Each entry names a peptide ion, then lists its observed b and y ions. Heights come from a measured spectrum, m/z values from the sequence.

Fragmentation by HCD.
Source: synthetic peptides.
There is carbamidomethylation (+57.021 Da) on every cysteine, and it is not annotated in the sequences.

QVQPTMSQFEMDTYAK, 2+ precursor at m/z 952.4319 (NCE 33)
1548.671[999] <y13>
228.134[762] <b2>
1219.530[507] <y10>
1004.439[436] <y8>
482.261[398] <y4>
356.193[386] <b3>
147.113[337] <y1>
857.371[320] <y7>
728.328[318] <y6>
218.150[316] <y2>
1350.570[295] <y11>
381.213[246] <y3>
1451.618[197] <y12>
597.288[192] <y5>
1132.498[182] <y9>

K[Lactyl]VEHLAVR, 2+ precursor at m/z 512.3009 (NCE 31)
175.119[999] <y1>
724.410[736] <y6>
595.367[402] <y5>
458.309[253] <y4>
345.224[229] <y3>
429.234[189] <b3>
300.192[152] <b2>
298.187[149] <y5^2+>
823.478[147] <y7>
362.709[130] <y6^2+>
849.483[79] <b7>
412.243[63] <y7^2+>
566.293[60] <b4>
274.187[56] <y2>
750.414[53] <b6>
340.192[27] <b5^2+>
375.711[21] <b6^2+>

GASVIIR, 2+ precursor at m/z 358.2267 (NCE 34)
175.119[999] <y1>
401.287[619] <y3>
288.203[331] <y2>
315.166[160] <b4>
587.388[52] <y5>
129.066[47] <b2>
428.250[41] <b5>
500.355[23] <y4>
216.098[9] <b3>

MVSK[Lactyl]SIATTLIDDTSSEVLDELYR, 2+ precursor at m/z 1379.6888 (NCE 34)
580.309[999] <y4>
1541.697[667] <y13>
1311.643[627] <y11>
175.119[625] <y1>
1426.670[488] <y12>
808.420[376] <y6>
1767.865[330] <y15>
1210.595[293] <y10>
1654.781[291] <y14>
231.116[267] <b2>
695.336[265] <y5>
1969.960[262] <y17>
451.266[253] <y3>
1123.563[216] <y9>
1868.912[213] <y16>
907.488[189] <y7>
338.182[164] <y2>
518.264[137] <b4>
605.296[127] <b5>
318.148[124] <b3>